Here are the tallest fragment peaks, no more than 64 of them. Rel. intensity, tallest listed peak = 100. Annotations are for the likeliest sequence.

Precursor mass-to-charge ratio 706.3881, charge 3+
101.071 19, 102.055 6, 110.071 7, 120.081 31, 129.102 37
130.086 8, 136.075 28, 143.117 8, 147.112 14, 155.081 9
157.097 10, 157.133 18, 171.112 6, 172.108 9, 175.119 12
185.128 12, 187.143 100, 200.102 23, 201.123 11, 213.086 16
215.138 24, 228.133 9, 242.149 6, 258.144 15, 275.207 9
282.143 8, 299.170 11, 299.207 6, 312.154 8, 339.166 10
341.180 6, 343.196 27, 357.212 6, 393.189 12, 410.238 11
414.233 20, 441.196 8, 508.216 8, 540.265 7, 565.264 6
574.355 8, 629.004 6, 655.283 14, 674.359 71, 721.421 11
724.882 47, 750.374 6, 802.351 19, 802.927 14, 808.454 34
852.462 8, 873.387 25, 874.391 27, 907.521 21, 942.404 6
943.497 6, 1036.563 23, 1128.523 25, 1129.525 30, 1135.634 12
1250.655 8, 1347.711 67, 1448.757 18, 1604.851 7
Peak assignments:
immonium Q	101.071
immonium E	102.055
immonium F	120.081
y1-H2O	129.102
y1-NH3	130.086
int. AV-CO	143.117
y1	147.112
int. VG	157.097
int. AV	171.112
int. QA-CO	172.108
a2	187.143
int. QA	200.102
int. VT	201.123
int. PD	213.086
b2	215.138
int. AVG	228.133
int. IQ	242.149
int. GVT	258.144
y2	275.207
int. QAV	299.170
int. PDV	312.154
b3	343.196
int. VGVT	357.212
b4	414.233
int. PDVE	441.196
int. PDVEV	540.265
y5	574.355
y12^2	674.359
y6	721.421
y13^2	724.882
y15^2	802.927
y7	808.454
y16^2	852.462
y8	907.521
y18-NH3^2	943.497
y9	1036.563
y10	1135.634
y11	1250.655
y12	1347.711
y13	1448.757
y15	1604.851
Top hit: TIQAVGVTPDVEVSFGEIKK
Est. probability: 99%
PTMs: none
Molecular formula: C95H157N23O31
Precursor error: +0.4 ppm
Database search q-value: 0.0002
Order not fixed by the main ion series: T1-I2, G6-V7, G16-I18

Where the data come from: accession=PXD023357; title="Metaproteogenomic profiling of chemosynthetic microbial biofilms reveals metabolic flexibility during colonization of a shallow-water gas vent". Metaproteogenomic study of filamentous chemosynthetic microbial biofilms at a shallow-water CO2/H2S gas vent, comparing a young biofilm (grown 4 days on glass slides) with an established filament community on rocks. One sample of each stage was analysed by label-free metaproteomics, with metagenomes used for protein identification. Experimental condition: organism: microbial mat metagenome (Epsilon- and Gammaproteobacteria); material: filamentous microbial biofilm; setting: shallow-water marine gas vent, about 3 m depth; extract: total protein, Laemmli buffer and urea, in-gel trypsin digest; method: label-free nanoLC-MS/MS, C18, Q Exactive HF, data-dependent acquisition. Protease used: trypsin.